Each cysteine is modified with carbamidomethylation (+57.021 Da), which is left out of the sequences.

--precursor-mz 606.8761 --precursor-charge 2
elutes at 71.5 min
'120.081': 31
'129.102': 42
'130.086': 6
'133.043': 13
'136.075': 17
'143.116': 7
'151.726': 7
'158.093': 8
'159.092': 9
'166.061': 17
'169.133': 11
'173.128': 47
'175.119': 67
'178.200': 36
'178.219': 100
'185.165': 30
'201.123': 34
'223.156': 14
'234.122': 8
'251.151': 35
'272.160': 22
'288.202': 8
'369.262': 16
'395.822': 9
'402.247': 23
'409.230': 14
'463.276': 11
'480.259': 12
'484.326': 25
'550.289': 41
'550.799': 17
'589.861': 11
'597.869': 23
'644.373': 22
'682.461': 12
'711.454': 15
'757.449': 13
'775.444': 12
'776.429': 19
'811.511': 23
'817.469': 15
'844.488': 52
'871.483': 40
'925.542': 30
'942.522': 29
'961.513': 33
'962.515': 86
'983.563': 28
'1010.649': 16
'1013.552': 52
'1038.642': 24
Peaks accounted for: 175.119 y1 +R | 288.202 y2 +L | 402.247 y3 +N | 644.373 y5 +LE | 757.449 y6 +I | 844.488 y7 +S | 369.262 b3 +VLR | 682.461 b6 +SIL | 811.511 b7 +E | 925.542 b8 +N | 463.276 b8 2+ | 1038.642 b9 +L | 158.093 y1-NH3 | 983.563 y8-NH3 | 185.165 a2 | 597.869 prec-H2O 2+
Peptide call: VLRSILENLR
Estimated confidence: 99%
Calculated mass: 1211.7350 Da
Bonds covered: 7 of 9
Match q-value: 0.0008
Neutral mass: 1211.738 Da
Order not shown by the fragments: V1-R3

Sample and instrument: The sample analysed here came from Macaca mulatta. High Select depletion of abundant plasma proteins, detergent-cocktail extraction, precipitation and on-pellet trypsin digestion (SEPOD); nano-LC on 65 cm CSH C18 column, 180 min gradient, Orbitrap Fusion Lumos DDA, 240k MS1, HCD MS2 in Orbitrap. The sample: material: depleted plasma; health: cortical injury of primary motor cortex; time: 14 days after injury (before second infusion). Enzymatic digestion was performed using trypsin. Mass spectrometer Orbitrap Fusion Lumos, fragmentation HCD.